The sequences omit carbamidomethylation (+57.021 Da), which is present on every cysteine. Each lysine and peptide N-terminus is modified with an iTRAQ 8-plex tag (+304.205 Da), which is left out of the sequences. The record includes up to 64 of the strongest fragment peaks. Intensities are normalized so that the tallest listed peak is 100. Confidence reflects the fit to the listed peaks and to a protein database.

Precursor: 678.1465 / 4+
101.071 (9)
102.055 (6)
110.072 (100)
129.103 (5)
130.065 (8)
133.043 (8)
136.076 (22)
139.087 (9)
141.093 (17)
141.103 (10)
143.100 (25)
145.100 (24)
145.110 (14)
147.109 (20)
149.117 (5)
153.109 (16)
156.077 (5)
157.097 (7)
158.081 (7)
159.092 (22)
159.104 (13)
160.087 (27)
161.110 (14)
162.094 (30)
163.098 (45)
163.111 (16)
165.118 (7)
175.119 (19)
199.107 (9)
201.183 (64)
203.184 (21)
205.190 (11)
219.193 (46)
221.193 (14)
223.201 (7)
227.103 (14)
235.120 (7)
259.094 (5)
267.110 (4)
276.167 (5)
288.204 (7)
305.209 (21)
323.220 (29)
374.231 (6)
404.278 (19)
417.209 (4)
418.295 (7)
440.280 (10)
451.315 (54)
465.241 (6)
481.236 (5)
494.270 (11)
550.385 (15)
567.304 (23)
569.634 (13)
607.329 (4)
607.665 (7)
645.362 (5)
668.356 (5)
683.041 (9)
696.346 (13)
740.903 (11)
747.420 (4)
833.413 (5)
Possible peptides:
  FDEHQSKPEILNLVK (confidence 0.99)
PTMs: only the fixed ones
Chemical formula: C102[13C]21H201N30[15N]3O34
Precursor mass error: -2.2 ppm
Bond coverage: 10 of 14
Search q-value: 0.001
Source protein: Collagen alpha-3(VI) chain (COL6A3, P12111)
Protein positions: 890-904
Precursor neutral mass: 2708.557 Da
Peak assignments:
- 101.071: immonium Q
- 102.055: immonium E
- 110.072: immonium H
- 305.209: tag ion
- 417.209: b4^2
- 451.315: y1
- 481.236: b5^2
- 494.270: b7^3
- 550.385: y2
- 567.304: b2
- 569.634: b9^3
- 607.329: b10^3
- 607.665: b10^3 iso1
- 668.356: a3
- 683.041: b12^3
- 696.346: b3
- 740.903: b7^2
- 833.413: b4

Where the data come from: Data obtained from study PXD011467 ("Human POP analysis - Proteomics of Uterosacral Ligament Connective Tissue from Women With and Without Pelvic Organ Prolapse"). The sample was taken from Homo sapiens. Sample details: material: uterosacral ligament connective tissue. The digestion used trypsin. Analysis was carried out on Q Exactive.